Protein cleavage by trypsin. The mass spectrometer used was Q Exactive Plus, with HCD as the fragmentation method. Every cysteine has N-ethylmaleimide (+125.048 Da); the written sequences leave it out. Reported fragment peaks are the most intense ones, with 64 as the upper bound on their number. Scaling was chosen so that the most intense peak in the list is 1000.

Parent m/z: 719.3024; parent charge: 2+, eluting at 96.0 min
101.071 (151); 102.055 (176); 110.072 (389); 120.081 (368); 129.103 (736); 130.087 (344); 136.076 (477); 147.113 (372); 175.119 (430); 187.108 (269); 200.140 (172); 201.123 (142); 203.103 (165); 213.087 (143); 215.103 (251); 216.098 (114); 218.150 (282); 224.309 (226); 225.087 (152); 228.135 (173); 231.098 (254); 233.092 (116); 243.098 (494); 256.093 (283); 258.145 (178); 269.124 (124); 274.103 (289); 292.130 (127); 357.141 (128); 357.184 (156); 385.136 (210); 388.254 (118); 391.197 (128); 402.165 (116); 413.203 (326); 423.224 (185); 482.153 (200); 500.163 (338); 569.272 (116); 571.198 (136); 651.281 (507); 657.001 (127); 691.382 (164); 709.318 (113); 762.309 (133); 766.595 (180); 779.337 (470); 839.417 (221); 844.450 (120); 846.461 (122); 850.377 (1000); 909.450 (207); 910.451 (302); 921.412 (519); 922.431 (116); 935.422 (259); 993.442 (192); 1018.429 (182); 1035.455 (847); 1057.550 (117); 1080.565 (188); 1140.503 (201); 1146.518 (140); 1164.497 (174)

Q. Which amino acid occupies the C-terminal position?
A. K = lysine.

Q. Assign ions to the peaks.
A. 101.07 (Q immonium), 102.06 (E immonium), 120.08 (F immonium), 129.10 (y1-H2O), 130.09 (y1-NH3), 147.11 (y1), 203.10 (internal TE-CO), 213.09 (internal TE-H2O), 231.10 (internal TE), 256.09 (b3-H2O), 258.15 (y2-H2O), 274.10 (b3), 385.14 (b4-H2O), 423.22 (y3), 500.16 (b5-NH3), 571.20 (b6-NH3), 651.28 (y4), 762.31 (y5-NH3), 779.34 (y5), 850.38 (y6), 921.41 (y7), 1018.43 (y8-NH3), 1035.46 (y8), 1164.50 (y9)

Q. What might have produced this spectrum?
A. GDTENAAQCFEK
Confidence: 0.99

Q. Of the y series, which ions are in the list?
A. y1, y3, y4, y5, y6, y7, y8 and y9.